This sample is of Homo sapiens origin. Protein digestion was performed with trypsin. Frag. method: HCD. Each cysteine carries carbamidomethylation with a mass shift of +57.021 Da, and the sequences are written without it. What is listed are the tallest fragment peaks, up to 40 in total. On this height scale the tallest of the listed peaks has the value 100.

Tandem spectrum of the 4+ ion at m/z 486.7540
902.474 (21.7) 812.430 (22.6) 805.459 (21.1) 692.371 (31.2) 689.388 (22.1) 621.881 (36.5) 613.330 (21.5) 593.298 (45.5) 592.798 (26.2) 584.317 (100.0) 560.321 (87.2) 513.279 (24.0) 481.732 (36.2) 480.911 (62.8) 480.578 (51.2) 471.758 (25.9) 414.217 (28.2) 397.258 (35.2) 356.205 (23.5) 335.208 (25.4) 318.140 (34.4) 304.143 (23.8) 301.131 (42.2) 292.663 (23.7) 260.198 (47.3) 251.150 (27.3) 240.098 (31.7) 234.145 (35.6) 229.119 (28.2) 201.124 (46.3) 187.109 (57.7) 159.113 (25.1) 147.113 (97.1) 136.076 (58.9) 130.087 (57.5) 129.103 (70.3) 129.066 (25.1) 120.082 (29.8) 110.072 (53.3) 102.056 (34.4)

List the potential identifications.
#1 AQRIDLDTEDNIYHLK: confident, 99%

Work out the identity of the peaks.
* 102.056 = immonium E
* 110.072 = immonium H
* 129.103 = y1-H2O
* 130.087 = y1-NH3
* 136.076 = immonium Y
* 147.113 = y1
* 260.198 = y2
* 292.663 = b5++
* 356.205 = b3
* 397.258 = y3
* 414.217 = internal IYH
* 513.279 = internal QRID
* 560.321 = y4
* 584.317 = b5
* 812.430 = b7
* 902.474 = y7

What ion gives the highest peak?
At m/z 584.317: b5, corresponding to the first 5 residues (AQRID), charge 1+.

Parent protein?
Oxysterol-binding protein-related protein 7 (OSBPL7, Q9BZF2), residues 108 to 123.